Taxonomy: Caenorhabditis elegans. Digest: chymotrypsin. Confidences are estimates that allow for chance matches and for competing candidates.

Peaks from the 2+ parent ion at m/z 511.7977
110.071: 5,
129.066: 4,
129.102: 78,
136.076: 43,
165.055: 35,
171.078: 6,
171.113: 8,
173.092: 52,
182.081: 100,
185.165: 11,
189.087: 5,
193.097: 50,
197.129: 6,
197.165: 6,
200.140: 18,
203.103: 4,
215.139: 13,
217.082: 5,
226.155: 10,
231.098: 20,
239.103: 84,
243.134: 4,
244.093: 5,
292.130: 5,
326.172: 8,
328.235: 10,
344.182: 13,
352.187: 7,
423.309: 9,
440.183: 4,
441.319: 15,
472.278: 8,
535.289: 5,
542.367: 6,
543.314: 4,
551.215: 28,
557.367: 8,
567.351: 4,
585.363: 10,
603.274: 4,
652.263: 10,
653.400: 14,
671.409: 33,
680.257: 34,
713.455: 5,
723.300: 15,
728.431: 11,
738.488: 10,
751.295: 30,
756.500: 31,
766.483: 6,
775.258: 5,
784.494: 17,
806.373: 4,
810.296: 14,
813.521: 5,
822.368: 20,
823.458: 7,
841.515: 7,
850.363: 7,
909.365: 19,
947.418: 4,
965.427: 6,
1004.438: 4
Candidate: AKKITEIGY [very strong]
Calculated mass: 1021.5808 Da
Share of listed intensity explained: 42%
Cleavages seen: 7 of 8
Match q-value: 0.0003
Taxon: Caenorhabditis elegans
Neutral mass: 1021.581 Da
Assignments: Imm-Y (136.076), y1 (182.081), b2 (200.140), y2 (239.103), internal ITE-H2O (326.172), b3 (328.235), internal ITE (344.182), y3 (352.187), b4-H2O (423.309), b4 (441.319), internal KITE (472.278), b5 (542.367), b6-H2O (653.400), b6 (671.409), a7 (756.500), b7-H2O (766.483), b7 (784.494), a8 (813.521), y7 (823.458), b8 (841.515)